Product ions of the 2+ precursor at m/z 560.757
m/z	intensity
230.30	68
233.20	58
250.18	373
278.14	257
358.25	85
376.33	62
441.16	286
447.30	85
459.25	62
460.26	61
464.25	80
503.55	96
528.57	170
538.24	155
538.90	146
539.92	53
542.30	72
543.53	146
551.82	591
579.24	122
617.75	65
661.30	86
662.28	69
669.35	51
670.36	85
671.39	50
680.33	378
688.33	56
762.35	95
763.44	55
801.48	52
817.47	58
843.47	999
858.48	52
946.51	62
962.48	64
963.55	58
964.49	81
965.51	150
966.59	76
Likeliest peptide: NYYTDFAAR
Chance of being right: 0.99
Matched intensity: 59% | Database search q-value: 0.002 | Neutral mass: 1119.499 Da | Stretches of unproven order: N1-Y2, F6-A8
Fragment ions:
ion	m/z
a2	250.18
b2	278.14
b3	441.16
y4-NH3	447.30
y4	464.25
b4	542.30
parent-H2O^2	551.82
y5	579.24
y6	680.33
y7	843.47
b7-NH3	858.48
b8	946.51

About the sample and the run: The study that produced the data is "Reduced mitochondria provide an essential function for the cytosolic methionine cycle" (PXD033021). This one is from Paratrimastix pyriformis. Proteins were proteolysed with trypsin. Fragment spectra were generated by CID and measured on Orbitrap Fusion. Fragment m/z values are accurate only to about 0.5.